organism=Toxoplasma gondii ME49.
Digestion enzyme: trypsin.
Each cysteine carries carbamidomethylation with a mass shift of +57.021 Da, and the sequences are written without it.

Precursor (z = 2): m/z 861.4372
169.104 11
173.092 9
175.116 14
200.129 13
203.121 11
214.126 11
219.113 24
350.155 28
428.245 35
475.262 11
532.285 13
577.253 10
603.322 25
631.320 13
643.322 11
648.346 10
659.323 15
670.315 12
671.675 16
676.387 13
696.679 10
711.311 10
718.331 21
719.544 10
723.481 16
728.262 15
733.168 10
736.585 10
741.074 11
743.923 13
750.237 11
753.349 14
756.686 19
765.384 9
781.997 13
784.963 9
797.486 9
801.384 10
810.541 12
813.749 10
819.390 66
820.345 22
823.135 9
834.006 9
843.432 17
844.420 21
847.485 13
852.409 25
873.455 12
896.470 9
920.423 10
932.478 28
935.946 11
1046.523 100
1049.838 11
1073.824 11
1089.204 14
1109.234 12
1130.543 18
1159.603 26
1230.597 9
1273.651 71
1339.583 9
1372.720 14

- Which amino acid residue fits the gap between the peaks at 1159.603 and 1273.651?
  The residue mass of asparagine (N) is 114.043, which matches the gap of 114.048.

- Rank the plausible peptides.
  FAMVNINLTDAGTQAR
How sure: high

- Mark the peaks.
  y(10)+ at 1046.523 | y(12)+ at 1273.651 | y(8)+ at 819.390 | b(3)+ at 350.155 | y(9)+ at 932.478 | y(11)+ at 1159.603 | y(6)+ at 603.322 | b(2)+ at 219.113 | b(6)-NH3+ at 659.323 | y(13)+ at 1372.720 | y(5)+ at 532.285 | y(4)+ at 475.262 | y(8)-H2O+ at 801.384

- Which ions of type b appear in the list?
  b2 and b3.